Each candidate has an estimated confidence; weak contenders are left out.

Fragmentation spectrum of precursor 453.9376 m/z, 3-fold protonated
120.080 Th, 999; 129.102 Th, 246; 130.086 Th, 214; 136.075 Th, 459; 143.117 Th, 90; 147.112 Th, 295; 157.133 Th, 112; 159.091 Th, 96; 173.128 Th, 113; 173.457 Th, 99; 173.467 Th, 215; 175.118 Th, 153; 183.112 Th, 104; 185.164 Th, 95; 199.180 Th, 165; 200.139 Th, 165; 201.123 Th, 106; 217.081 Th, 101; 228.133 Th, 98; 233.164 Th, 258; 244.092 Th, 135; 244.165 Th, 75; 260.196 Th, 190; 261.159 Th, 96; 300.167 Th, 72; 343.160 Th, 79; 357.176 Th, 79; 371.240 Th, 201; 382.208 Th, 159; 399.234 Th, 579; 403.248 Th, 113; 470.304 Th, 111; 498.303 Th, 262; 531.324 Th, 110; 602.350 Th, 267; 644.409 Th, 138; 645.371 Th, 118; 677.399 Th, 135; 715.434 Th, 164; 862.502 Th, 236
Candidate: KGNVVFLDQVLK, 99%
Calculated mass: 1358.7922 Da | Mass error: -0.9 ppm | Intensity explained: 68% | Neutral mass: 1358.791 Da | Order taken from the database: K1-N3, Q9-V10
Fragment ions: 120.08 immonium F, 399.23 b4, 147.11 y1, 602.35 y5, 498.30 b5, 233.16 internal FL-28, 129.10 y1-18, 862.50 y7, 130.09 y1-17, 371.24 a4, 260.20 y2, 200.14 internal QV-28, 715.43 y6, 382.21 b4-17, 244.09 internal DQ, 645.37 b6, 470.30 a5, 228.13 internal QV, 261.16 internal FL, 343.16 internal DQV, 357.18 internal LDQ, 244.17 y4^2, 300.17 b3

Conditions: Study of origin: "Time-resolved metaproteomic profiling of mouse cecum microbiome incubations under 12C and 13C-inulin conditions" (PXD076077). The peptides result from digestion with trypsin. Data were collected with HCD fragmentation on Orbitrap Fusion.